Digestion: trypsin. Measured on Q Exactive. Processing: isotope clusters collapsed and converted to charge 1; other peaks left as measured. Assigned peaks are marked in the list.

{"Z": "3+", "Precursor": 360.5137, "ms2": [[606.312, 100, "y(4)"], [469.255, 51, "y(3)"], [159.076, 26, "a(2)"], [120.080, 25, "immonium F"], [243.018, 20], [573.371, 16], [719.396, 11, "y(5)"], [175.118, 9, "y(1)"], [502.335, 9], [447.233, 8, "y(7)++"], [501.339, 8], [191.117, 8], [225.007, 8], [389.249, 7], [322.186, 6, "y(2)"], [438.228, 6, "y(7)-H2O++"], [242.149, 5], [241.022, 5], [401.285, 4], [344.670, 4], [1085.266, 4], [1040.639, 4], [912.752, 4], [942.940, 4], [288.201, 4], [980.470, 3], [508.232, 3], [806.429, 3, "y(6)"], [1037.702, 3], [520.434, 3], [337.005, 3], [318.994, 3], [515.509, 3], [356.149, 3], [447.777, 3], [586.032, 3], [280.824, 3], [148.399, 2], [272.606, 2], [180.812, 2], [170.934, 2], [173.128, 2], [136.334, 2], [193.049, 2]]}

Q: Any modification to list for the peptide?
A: No, nothing to report.

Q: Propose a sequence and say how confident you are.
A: DASSLHFFR
Confidence in the match: 99%

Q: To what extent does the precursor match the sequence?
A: Calculation gives m/z 360.5138, hence an error of -0.3 ppm.

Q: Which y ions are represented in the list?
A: y1, y2, y3, y4, y5, y6 and y7.

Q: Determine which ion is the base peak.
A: It is y(4) at m/z 606.312: the last 4 residues (HFFR), charge 1+.